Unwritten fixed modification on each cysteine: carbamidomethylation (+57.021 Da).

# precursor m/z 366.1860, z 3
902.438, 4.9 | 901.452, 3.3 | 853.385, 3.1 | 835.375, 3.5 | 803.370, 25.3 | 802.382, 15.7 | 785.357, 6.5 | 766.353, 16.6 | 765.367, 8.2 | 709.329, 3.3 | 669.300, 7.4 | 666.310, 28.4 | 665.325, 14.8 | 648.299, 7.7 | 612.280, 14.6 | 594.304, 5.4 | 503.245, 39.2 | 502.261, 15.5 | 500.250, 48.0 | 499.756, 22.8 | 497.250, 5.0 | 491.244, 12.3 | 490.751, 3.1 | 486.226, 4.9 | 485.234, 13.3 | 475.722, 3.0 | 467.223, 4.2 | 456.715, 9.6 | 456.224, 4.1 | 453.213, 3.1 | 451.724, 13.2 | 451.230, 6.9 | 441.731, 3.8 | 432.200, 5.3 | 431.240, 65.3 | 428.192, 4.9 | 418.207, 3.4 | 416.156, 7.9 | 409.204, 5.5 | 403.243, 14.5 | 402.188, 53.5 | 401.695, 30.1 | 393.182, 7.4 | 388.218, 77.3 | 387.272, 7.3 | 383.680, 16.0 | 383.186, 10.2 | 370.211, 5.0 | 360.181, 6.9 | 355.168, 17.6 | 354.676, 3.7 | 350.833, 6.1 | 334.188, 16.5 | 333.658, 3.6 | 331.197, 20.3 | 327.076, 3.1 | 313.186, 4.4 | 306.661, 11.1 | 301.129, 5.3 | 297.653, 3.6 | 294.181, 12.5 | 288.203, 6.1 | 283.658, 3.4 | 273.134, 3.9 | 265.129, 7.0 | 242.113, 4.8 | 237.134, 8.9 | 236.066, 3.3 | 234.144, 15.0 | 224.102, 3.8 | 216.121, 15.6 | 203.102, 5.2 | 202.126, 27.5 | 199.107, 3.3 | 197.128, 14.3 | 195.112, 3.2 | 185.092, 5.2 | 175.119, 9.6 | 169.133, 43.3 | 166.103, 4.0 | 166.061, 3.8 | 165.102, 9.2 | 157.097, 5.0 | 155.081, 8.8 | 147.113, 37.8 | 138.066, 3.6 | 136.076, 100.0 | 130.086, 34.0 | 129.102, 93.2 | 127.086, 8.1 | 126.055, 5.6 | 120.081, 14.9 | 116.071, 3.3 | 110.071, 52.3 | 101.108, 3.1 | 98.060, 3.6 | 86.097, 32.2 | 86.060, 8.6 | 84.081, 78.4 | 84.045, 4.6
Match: PPCSPVQPSK (0.50)
Fragment matches: 84.045: immonium Q-NH3, 84.081: immonium K-NH3, 101.108: immonium K, 129.102: y1-H2O, 130.086: y1-NH3, 147.113: y1, 157.097: y3-H2O 2+, 166.103: y3 2+, 195.112: b2, 234.144: y2, 313.186: y3-H2O, 331.197: y3, 360.181: precursor-H2O 3+, 451.724: y8 2+, 491.244: y9-H2O 2+, 500.250: y9 2+, 766.353: b7, 902.438: y8

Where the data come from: Derived from Homo sapiens. Recorded for this sample: strain: HEK-293T; material: cells. The peptides come from proteins digested with trypsin. The instrument in this experiment was Q Exactive; ions were fragmented by HCD.